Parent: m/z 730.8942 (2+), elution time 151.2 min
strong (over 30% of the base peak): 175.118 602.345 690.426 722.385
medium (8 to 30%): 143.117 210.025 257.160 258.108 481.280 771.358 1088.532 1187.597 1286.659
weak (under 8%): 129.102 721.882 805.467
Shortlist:
1) AGELERDFVAVVR | firm, 99%
Modified residues: none; Elemental formula: C64H105N19O20; Share of listed intensity explained: 91%; Bonds covered: 6 of 12; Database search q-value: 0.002; Taxon: Pseudomonas putida; Neutral mass: 1459.774 Da; Residues whose order the peaks leave open: A1-E3, L4-E5, R6-D7, F8-A10
Peak identities:
175.12,y1
690.43,y6
481.28,y8++
602.35,y10++
258.11,b3
771.36,b7
1088.53,b10
1187.60,b11
1286.66,b12
257.16,y2-NH3
721.88,precursor-H2O++
722.39,precursor-NH3++

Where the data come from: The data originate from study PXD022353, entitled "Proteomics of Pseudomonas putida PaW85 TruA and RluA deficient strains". Sample species: Pseudomonas putida KT2440. Conditions of this sample: strain: PaW85 (KT2440 isogenic); material: whole cells; genotype: rluA deletion; medium: M9 glucose + casamino acids; time: mid-log phase. Enzyme used for proteolysis: trypsin. MS instrument: LTQ Orbitrap XL.